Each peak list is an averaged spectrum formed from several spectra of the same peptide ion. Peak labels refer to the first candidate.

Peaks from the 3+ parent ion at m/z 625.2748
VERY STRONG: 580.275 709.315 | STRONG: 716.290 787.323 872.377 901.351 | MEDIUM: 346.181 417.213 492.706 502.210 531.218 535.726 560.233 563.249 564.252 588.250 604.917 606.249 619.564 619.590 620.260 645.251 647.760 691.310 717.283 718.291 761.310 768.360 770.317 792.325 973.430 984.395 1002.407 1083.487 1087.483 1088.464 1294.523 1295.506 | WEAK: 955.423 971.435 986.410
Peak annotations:
ion	m/z
y3	346.181
y4	417.213
b10-H2O(2+)	492.706
y9-NH3(2+)	535.726
y5-NH3	563.249
y5	580.275
parent-NH3(3+)	619.590
b6	645.251
b12(2+)	647.760
y6-H2O	691.310
y6	709.315
b7	716.290
b7 iso1	717.283
y13(2+)	761.310
b8	787.323
y7	872.377
y8-H2O	955.423
y8	973.430
b10-H2O	984.395
b10	1002.407
b12	1294.523
b12 iso1	1295.506
Top candidate: SHAGYEAANTYEYAGNR
Assignment confidence: 0.99
Other contenders: nothing close
Modified residues: none; Formula: C80H112N24O29; Monoisotopic mass: 1872.8027 Da; Bond coverage: 10 of 16

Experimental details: The sample comes from Zea mays. Fragmentation method: CID.